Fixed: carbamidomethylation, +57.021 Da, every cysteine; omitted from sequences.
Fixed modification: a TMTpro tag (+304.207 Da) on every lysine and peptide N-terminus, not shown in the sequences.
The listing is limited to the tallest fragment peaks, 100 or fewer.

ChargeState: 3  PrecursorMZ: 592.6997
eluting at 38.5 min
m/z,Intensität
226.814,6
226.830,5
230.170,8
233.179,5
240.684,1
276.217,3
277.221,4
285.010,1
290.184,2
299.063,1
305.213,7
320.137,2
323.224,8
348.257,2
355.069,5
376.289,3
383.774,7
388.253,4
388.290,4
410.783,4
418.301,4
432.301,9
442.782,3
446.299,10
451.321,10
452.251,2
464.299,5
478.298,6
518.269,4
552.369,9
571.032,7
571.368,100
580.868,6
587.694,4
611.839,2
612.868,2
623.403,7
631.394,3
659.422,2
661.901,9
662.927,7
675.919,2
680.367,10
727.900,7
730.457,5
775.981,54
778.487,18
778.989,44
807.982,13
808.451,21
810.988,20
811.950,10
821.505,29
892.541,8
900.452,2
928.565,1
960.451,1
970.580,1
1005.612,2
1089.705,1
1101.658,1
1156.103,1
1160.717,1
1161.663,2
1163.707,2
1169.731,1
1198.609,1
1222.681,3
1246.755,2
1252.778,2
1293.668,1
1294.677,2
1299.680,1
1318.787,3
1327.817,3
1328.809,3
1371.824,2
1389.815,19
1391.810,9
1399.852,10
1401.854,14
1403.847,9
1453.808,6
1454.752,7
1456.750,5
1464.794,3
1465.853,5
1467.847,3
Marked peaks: 571.368 is p-CH4SO+++; 821.505 is y5+; 451.321 is y1+; 552.369 is y2+; 892.541 is y6+; 305.213 is tag ion; 623.403 is y3+; 662.927 is y7++; 478.298 is b3++; 442.782 is b2++; 612.868 is b6++; 452.251 is b1+
First choice: M[Oxidation]KAPTATK
Posterior probability: 0.90
Chemical formula: C60[13C]21H141N13[15N]6O21S; Calculated monoisotopic mass: 1775.0797 Da; Bond coverage: 6 of 7; Observed mass: 1775.077 Da

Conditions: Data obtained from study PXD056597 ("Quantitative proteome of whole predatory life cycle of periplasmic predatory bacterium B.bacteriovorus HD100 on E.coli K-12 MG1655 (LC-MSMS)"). The sample was obtained from Bdellovibrio bacteriovorus HD100. Conditions of this sample: strain: HD100 and K-12 MG1655; material: cell pellet; genotype: wild type; medium: Ca/HEPES buffer. The peptides result from digestion with trypsin. Instrument for these spectra: Orbitrap Fusion Lumos.